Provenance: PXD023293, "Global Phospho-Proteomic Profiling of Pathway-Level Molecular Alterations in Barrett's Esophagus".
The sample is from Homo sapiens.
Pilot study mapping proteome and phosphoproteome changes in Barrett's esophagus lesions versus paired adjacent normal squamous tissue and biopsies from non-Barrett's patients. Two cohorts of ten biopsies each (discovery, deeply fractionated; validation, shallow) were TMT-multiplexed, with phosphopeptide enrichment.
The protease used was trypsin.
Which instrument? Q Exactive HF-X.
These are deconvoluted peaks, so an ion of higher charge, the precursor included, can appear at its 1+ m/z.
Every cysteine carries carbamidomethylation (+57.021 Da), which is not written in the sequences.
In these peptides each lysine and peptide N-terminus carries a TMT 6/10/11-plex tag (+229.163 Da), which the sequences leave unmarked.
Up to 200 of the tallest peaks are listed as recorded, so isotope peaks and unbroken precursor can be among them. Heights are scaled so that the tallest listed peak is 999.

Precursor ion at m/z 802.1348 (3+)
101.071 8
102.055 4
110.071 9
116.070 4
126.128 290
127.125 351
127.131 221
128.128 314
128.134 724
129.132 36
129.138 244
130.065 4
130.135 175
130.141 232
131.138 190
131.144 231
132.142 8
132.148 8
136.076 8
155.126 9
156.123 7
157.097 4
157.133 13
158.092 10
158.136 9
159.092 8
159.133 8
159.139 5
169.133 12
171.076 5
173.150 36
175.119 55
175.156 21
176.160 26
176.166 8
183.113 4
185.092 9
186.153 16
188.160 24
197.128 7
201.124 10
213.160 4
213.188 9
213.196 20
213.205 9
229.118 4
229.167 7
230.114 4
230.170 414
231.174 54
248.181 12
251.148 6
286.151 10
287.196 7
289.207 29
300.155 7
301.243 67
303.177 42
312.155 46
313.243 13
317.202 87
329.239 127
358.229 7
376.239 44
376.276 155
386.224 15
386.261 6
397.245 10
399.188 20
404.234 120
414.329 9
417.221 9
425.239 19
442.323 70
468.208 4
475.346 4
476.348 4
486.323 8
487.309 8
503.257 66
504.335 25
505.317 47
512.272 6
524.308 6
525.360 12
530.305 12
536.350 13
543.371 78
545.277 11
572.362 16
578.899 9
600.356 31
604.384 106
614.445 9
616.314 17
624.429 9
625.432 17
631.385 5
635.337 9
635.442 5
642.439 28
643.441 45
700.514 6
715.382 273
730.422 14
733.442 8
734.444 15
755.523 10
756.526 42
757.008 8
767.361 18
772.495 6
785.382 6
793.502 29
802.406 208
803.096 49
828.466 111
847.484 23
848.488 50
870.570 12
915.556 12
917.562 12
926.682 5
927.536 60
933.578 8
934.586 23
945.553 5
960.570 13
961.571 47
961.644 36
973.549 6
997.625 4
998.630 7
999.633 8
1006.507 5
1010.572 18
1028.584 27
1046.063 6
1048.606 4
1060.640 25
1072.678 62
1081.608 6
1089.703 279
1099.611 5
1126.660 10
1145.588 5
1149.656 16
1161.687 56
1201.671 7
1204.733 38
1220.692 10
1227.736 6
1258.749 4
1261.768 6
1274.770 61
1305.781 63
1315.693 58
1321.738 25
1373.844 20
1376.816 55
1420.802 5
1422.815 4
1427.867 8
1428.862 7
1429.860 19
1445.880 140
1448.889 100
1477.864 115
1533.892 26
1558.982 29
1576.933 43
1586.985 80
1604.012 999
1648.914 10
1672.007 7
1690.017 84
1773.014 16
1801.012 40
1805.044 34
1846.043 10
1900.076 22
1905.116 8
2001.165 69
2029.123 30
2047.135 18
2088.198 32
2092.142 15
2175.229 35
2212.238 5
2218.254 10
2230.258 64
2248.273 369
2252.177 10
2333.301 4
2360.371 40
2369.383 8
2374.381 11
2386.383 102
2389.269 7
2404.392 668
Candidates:
#1 SSPVDLVTATDQKVEK: very strong, 99%
Chemical formula: C97[13C]12H185N22[15N]3O34
Monoisotopic mass: 2403.3829 Da
Bond coverage: 14 of 15
Source protein: Inositol monophosphatase 1 (IMPA1, P29218)
Residues the ladder does not order: P3-V4
Peaks accounted for: 101.071: immonium Q; 102.055: immonium E; 126.128: reporter; 127.125: reporter; 127.131: reporter; 128.128: reporter; 128.134: reporter; 129.132: reporter; 129.138: reporter; 130.135: reporter; 130.141: reporter; 131.138: reporter; 131.144: reporter; 132.142: reporter isotope; 132.148: reporter isotope; 230.170: intact tag; 231.174: intact tag isotope; 289.207: a1; 312.155: internal PVD; 317.202: b1; 376.239: a2; 376.276: y1; 386.224: b2-H2O; 399.188: internal SPVD; 404.234: b2; 425.239: internal PVDL; 487.309: y2-H2O; 505.317: y2; 524.308: internal PVDLV; 536.350: y5-H2O(2+); 572.362: a4; 600.356: b4; 604.384: y3; 715.382: b5; 828.466: b6; 927.536: b7; 961.644: y4; 1010.572: b8-H2O; 1028.584: b8; 1072.678: y5-NH3; 1081.608: b9-H2O; 1089.703: y5; 1099.611: b9; 1204.733: y6; 1305.781: y7; 1315.693: b11; 1376.816: y8; 1477.864: y9; 1576.933: y10; 1672.007: y11-H2O; 1690.017: y11; 1773.014: a13; 1801.012: b13; 1805.044: y12; 1900.076: b14; 2001.165: y14; 2029.123: b15; 2088.198: y15; 2404.392: precursor